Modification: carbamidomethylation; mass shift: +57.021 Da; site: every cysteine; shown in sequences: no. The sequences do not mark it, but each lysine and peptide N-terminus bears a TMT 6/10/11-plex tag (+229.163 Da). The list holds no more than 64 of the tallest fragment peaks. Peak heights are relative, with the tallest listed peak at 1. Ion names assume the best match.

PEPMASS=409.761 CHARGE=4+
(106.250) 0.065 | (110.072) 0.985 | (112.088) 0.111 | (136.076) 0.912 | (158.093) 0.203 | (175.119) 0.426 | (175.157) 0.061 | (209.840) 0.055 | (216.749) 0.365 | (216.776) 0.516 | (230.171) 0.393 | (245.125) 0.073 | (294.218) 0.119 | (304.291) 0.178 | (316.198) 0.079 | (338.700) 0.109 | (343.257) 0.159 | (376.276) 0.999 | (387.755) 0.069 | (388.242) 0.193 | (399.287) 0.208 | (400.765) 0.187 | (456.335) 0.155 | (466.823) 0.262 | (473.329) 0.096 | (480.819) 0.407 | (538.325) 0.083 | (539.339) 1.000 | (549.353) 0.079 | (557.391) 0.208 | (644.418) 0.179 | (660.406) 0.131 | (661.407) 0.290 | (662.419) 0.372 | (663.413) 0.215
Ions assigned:
| m/z | ion |
|---|---|
| 110.072 | immonium H |
| 136.076 | immonium Y |
| 230.171 | intact tag |
| 294.218 | b1^2 |
| 338.700 | y3^2 |
| 376.276 | y1 |
| 399.287 | b3^2 |
| 480.819 | b4^2 |
| 539.339 | y2 |
| 549.353 | b5^2 |
Interpretation: KPLYHYK (confidence 98%)
Modifications: only the fixed ones
Molecular formula: C71[13C]12H129N14[15N]3O16
Bond coverage: 5 of 6
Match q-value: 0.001
Source protein: non-specific serine/threonine protein kinase (Tnik, A0A0G2K490)
Position in protein: 516-522
Protein's organism: Rattus norvegicus
Observed mass: 1635.015 Da
Residues whose order the peaks leave open: P2-L3

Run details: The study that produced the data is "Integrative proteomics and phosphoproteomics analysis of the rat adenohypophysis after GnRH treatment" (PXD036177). Source species: Rattus norvegicus. Experimental condition: material: adenohypophysis; multiplexed conditions: negative control and GnRH (gonadorelin) treated. Digestion of the proteins employed trypsin. Spectra from Q Exactive HF, fragmentation method HCD.